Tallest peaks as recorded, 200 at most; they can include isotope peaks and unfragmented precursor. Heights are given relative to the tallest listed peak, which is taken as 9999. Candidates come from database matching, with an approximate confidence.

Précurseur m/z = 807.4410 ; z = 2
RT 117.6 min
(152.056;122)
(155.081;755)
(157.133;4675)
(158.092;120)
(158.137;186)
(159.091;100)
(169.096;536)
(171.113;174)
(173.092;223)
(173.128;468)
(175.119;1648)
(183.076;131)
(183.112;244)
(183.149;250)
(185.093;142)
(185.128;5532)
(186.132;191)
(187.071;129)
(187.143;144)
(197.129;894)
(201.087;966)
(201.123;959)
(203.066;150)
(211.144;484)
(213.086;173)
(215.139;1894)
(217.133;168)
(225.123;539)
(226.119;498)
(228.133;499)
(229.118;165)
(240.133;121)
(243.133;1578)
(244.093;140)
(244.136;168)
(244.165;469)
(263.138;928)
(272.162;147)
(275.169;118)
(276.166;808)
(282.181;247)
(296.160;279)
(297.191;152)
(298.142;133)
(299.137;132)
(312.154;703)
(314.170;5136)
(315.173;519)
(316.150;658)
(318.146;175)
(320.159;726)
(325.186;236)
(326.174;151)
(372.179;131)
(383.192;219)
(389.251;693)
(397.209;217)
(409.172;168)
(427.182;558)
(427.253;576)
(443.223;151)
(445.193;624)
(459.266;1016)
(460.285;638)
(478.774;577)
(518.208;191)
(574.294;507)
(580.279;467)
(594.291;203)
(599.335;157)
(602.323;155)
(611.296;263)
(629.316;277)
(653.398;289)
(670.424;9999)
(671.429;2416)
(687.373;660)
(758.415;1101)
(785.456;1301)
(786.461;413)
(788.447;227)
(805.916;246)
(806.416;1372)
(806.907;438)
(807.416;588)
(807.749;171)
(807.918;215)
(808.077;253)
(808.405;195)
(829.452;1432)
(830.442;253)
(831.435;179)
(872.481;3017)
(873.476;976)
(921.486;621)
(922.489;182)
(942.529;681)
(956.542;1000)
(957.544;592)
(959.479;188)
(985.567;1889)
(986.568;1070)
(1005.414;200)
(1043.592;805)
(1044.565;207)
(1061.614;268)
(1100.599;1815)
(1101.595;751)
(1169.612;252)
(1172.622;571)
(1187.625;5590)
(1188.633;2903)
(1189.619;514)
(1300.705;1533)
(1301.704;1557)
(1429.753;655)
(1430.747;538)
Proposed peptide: AIEISDLSDPLALTR [99%]
PTMs: none; Molecular formula: C70H120N18O25; Theoretical neutral mass: 1612.8672 Da; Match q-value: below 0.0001; Species: Ruegeria pomeroyi; Order not shown by the fragments: A1-I2, P10-L11
Matched peaks: y6 = 670.42 | y11 = 1187.63 | b2 = 185.13 | b3 = 314.17 | a2 = 157.13 | y8 = 872.48 | y11 isotope = 1188.63 | y6 isotope = 671.43 | int(LT) = 215.14 | y9 = 985.57 | y10 = 1100.60 | y1 = 175.12 | int(IE) = 243.13 | y12 isotope = 1301.70 | y12 = 1300.71 | y7 = 785.46 | y9 isotope = 986.57 | int(IS) = 201.12 | int(LT-H2O) = 197.13 | y2 = 276.17 | y10 isotope = 1101.60 | y3 = 389.25 | int(ISD) = 316.15 | y13 = 1429.75 | y4 = 460.29 | int(EISD) = 445.19 | b4 = 427.25 | int(IE-H2O) = 225.12 | y13 isotope = 1430.75 | b3 isotope = 315.17 | int(PL) = 211.14 | int(IS-CO) = 173.13 | y7 isotope = 786.46 | y6-NH3 = 653.40 | b3-H2O = 296.16 | b6 = 629.32 | b6-H2O = 611.30 | y11-H2O = 1169.61 | int(PL-CO) = 183.15 | int(PLA) = 282.18 | int(IS-H2O) = 183.11 | int(DPLA) = 397.21 | b2 isotope = 186.13 | a2 isotope = 158.14 | int(DP) = 213.09 | int(IE) isotope = 244.14 | int(DL) = 229.12 | int(SD) = 203.07 | int(LT-CO) = 187.14 | int(DP-CO) = 185.09 | int(ISD-H2O) = 298.14 | y1-NH3 = 158.09

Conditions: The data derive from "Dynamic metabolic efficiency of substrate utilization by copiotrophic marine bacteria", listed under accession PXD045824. Species in the dataset: Alteromonas macleodii and Ruegeria pomeroyi DSS-3. Conditions of this sample: strain: DSS-3; material: cells; medium: acetate. Proteins were digested with trypsin. Analysis was carried out on Orbitrap Fusion.